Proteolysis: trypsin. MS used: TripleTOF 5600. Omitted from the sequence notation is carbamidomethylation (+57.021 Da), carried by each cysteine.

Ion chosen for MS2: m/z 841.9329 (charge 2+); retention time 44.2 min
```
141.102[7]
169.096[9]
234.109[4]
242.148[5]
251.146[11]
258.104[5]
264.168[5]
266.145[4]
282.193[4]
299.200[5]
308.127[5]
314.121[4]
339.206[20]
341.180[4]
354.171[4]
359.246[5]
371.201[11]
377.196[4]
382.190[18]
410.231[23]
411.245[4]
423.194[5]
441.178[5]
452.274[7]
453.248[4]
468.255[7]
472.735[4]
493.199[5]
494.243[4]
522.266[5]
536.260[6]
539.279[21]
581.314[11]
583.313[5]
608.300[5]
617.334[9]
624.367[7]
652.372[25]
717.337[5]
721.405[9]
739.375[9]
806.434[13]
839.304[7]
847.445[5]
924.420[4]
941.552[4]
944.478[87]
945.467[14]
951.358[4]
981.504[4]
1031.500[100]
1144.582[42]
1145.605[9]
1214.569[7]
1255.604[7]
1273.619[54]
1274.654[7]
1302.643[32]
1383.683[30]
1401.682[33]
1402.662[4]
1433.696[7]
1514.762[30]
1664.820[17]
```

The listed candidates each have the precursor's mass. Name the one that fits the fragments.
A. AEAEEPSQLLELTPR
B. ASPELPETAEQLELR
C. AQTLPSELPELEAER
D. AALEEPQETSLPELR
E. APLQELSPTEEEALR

The answer is E.

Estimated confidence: 99%
Peak assignments: 359.246 [y3] | 617.334 [y5] | 944.478 [y8] | 472.735 [y8^2+] | 1031.500 [y9] | 1144.582 [y10] | 1273.619 [y11] | 1401.682 [y12] | 1514.762 [y13] | 169.096 [b2] | 539.279 [b5] | 652.372 [b6] | 1255.604 [y11-H2O] | 1383.683 [y12-H2O] | 264.168 [b3-H2O] | 141.102 [a2] | 624.367 [a6] | 242.148 [int LQ]